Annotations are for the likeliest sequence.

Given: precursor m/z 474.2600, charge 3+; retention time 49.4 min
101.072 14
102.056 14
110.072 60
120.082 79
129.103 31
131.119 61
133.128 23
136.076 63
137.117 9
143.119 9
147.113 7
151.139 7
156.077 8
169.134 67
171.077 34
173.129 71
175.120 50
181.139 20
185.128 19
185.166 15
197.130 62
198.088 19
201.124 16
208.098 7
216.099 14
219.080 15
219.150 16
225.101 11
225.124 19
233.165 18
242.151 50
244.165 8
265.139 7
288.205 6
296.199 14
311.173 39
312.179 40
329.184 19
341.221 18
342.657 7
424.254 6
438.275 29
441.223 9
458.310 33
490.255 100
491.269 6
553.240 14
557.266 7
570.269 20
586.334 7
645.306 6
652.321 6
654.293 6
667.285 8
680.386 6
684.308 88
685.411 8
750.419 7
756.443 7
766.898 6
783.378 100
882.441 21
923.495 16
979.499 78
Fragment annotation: 175.120 y1; 312.179 y2; 441.223 y3; 570.269 y4; 684.308 y5; 342.657 y5++; 783.378 y6; 882.441 y7; 979.499 y8; 490.255 y8++; 242.151 b2; 329.184 b3; 553.240 y4-NH3; 667.285 y5-NH3; 225.124 b2-NH3; 311.173 b3-H2O; 424.254 b4-H2O; 169.134 int(PV-CO); 173.129 int(SI-CO); 197.130 int(PV); 198.088 int(QS-H2O); 201.124 int(SI); 216.099 int(QS); 296.199 int(PVV); 101.072 immonium Q; 102.056 immonium E; 110.072 immonium H
Peptide candidates:
  IQSIPVVNEEHR | high, 99%
Modified residues: none | Theoretical neutral mass: 1419.7470 Da | Precursor error: +7.8 ppm | Intensity explained: 61% | Taxon: Homo sapiens | Order not fixed by the main ion series: I1-Q2

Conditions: Species of origin: Homo sapiens. Sample conditions: material: cultured cells; fraction: HILIC fraction 10. Fragmentation: HCD.